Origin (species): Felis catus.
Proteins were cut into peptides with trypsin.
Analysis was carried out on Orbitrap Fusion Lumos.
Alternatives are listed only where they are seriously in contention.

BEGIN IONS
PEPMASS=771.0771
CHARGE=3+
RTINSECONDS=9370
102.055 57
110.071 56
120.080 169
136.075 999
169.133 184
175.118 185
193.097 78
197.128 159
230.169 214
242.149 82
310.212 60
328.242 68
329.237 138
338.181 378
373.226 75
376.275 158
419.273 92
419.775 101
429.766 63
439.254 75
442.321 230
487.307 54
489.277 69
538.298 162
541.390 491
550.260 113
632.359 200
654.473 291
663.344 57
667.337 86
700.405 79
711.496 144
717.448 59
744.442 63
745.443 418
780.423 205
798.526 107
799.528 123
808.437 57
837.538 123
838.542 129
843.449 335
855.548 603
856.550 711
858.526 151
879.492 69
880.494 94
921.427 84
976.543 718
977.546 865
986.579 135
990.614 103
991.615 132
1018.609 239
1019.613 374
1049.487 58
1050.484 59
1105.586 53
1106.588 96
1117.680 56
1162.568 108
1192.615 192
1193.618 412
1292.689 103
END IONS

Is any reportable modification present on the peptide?
Yes, it has a TMT 6/10/11-plex tag on the N-terminus.

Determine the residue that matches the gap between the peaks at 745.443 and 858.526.
Measured gap 113.083 versus residue mass 113.084: a match to leucine or isoleucine (L/I).

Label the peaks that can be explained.
- Imm-E, 102.055
- Imm-F, 120.080
- Imm-Y, 136.075
- y1, 175.118
- whole tag, 230.169
- y2, 338.181
- y4, 550.260
- b4, 632.359
- y5, 663.344
- a5, 717.448
- b5, 745.443
- b6, 858.526
- y7, 921.427
- b7, 986.579
- y8, 1049.487
- y8 isotope, 1050.484
- y9, 1162.568

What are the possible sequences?
[TMT6plex]-ASPFLLQYIQEEIPDYR
Certainty: very strong, 99%
Probable second peptide in the scan: [TMT6plex]-VLVLGSGYVSEPVLEYLSR [z=3] - b2 442.321, y4 538.298, b3 541.390, b4 654.473, y5 667.337, b5 711.496, y6 780.423, b6 798.526, b7 855.548, y7 879.492, y8 976.543, b8 1018.609, y9 1105.586, b9 1117.680, y10 1192.615